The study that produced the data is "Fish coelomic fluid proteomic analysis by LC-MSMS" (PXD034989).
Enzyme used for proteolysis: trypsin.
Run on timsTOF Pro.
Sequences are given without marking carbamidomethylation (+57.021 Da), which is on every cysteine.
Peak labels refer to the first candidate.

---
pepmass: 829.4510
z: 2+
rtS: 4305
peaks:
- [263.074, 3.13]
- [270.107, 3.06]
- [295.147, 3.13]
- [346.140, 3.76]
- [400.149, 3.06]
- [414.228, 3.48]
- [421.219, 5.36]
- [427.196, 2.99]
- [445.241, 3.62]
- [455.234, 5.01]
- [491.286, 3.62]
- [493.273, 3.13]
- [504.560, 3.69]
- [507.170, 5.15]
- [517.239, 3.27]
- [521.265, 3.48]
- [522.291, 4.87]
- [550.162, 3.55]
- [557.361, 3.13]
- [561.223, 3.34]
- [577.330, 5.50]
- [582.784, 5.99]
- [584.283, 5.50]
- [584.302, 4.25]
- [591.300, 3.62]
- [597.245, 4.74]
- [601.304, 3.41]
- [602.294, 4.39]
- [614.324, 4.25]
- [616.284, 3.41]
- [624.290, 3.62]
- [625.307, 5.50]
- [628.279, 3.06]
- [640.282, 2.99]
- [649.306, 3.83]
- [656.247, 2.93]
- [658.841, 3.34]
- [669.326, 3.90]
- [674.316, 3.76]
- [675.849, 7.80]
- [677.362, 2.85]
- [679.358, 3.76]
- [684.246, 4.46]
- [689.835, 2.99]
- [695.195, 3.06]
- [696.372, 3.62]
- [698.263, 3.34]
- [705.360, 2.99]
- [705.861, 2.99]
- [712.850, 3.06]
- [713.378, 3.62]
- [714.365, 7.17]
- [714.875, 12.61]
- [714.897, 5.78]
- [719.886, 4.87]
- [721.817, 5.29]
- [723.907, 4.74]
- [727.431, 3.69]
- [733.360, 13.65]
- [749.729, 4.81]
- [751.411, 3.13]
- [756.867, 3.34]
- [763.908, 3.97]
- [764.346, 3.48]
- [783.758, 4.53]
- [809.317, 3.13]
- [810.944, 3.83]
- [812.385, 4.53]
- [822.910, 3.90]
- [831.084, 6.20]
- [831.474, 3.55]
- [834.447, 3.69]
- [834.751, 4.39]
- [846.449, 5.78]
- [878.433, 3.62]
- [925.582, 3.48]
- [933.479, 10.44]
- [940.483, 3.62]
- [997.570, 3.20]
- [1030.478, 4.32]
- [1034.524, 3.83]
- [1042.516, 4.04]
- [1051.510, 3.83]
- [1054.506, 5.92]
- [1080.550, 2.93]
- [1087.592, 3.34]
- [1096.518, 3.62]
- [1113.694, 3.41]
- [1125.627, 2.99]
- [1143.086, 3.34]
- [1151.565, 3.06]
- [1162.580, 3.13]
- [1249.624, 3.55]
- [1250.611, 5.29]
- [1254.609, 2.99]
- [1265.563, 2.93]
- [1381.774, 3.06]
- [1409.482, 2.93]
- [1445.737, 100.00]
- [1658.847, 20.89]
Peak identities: y(6) at 733.36; y(7) at 846.45; y(8) at 933.48; y(9) at 1034.52; y(10) at 1162.58; y(11) at 1249.62; y(11)^2+ at 625.31; y(13) at 1445.74; y(13)-H2O^2+ at 714.37; y(14)-H2O^2+ at 763.91
Top candidate: LVPVSQTSLGLSWDR
Estimated confidence: high
PTMs: none
Theoretical neutral mass: 1656.8835 Da
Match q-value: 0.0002
Neutral mass: 1656.887 Da
Residues whose order the peaks leave open: L1-V2, P3-V4, G10-R15